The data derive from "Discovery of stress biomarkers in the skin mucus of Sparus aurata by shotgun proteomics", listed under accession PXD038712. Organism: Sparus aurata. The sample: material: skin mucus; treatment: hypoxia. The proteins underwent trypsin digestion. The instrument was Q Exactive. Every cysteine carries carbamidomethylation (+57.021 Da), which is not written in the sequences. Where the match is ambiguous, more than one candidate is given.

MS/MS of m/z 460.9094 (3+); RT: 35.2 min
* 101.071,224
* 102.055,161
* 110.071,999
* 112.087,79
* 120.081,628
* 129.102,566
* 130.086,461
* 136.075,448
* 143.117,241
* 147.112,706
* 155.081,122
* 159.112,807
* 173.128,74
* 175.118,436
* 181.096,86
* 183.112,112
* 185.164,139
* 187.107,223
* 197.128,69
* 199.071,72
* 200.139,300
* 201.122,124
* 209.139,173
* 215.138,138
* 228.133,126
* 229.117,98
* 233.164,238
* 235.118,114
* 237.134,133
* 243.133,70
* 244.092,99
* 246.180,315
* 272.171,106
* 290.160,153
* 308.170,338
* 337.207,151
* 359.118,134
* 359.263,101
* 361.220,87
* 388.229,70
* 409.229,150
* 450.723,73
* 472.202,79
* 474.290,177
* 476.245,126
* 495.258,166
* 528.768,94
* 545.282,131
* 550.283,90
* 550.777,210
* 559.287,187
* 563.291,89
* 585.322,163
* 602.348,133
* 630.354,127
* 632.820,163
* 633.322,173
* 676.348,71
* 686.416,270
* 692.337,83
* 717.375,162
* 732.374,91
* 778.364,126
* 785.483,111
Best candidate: GLHPGTTDQDLVK
ID confidence: 99%
Other possibilities: none found
Mass error: +1.4 ppm
Matched intensity: 40%
Bond coverage: 8 of 12
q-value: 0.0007
Measured neutral mass: 1379.706 Da
Residues the ladder does not order: G1-H3, P4-T6
Assignments: 147.112 (y1 +K); 246.180 (y2 +V); 359.263 (y3 +L); 474.290 (y4 +D); 602.348 (y5 +Q); 717.375 (y6 +D); 308.170 (b3 +GLH); 563.291 (b6 +PGT); 129.102 (y1-H2O); 130.086 (y1-NH3); 585.322 (y5-NH3); 290.160 (b3-H2O); 545.282 (b6-H2O); 143.117 (a2); 359.118 (internal-DQD); 472.202 (internal-DQDL); 101.071 (immonium Q); 110.071 (immonium H)